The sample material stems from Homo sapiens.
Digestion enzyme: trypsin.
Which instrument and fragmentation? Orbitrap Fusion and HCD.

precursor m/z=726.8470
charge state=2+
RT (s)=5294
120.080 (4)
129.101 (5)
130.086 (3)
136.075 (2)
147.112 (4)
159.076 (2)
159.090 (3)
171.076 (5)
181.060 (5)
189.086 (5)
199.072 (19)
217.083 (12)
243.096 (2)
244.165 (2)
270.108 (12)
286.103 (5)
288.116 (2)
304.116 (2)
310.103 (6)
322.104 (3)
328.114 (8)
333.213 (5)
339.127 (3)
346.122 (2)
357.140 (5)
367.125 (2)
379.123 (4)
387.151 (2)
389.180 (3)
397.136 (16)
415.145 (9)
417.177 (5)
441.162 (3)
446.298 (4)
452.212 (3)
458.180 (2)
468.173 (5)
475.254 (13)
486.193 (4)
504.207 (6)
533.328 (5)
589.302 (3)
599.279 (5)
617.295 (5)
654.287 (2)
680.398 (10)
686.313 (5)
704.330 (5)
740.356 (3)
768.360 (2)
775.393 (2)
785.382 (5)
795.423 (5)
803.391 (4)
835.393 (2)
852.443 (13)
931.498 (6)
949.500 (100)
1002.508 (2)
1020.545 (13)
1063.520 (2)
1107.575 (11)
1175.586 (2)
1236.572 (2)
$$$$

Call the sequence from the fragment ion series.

Given a precursor m/z of 726.8470 and a charge of 2+, the neutral mass equals 1451.679 Da.

y ladder, read from the C-terminal end, beginning with water plus a proton (19.018):
y1 147.112: +128.094 = K
y3 333.213: +186.101 = a mass that would fit S + V
y4 446.298: +113.085 = L/I
y5 533.328: +87.030 = S
y6 680.398: +147.070 = F
y7 795.423: +115.025 = D
y8 852.443: +57.020 = G
y9 949.500: +97.057 = P
y10 1020.545: +71.045 = A
y11 1107.575: +87.030 = S
Spacing between the final y ion and MH+: 345.11 = an unassigned stretch

b ladder (N-terminus first), start = proton (1.007):
b2 217.083: +216.076 = a mass that would fit D + T, or E + S
b3 346.122: +129.039 = E

The steps fix {216.076}ESAPGDFSL{186.101}K, where a mass stands for residues that they leave open. Any L could be I.

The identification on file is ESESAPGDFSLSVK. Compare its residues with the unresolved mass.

The gap of 216.076 is ES, calculated 216.075.
The gap of 186.101 is SV, calculated 186.100.
Peptide mass: 1451.678 Da (calculated).

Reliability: very strong
Marked peaks: 949.50 (y9), 199.07 (b2-H2O), 475.25 (y9++), 852.44 (y8), 1020.55 (y10), 217.08 (b2), 270.11 (int PGD), 1107.58 (y11), 680.40 (y6), 415.15 (b4-H2O), 328.11 (b3-H2O), 504.21 (int PGDFS), 931.50 (y9-H2O), 795.42 (y7), 286.10 (int SES-H2O), 333.21 (y3), 533.33 (y5), 617.30 (int PGDFSL), 129.10 (y1-H2O), 417.18 (int PGDF), 189.09 (a2), 446.30 (y4), 147.11 (y1), 120.08 (imm. F), 130.09 (y1-NH3), 159.08 (int SA), 288.12 (int ESA), 304.12 (int SES), 346.12 (b3), 1002.51 (y10-H2O)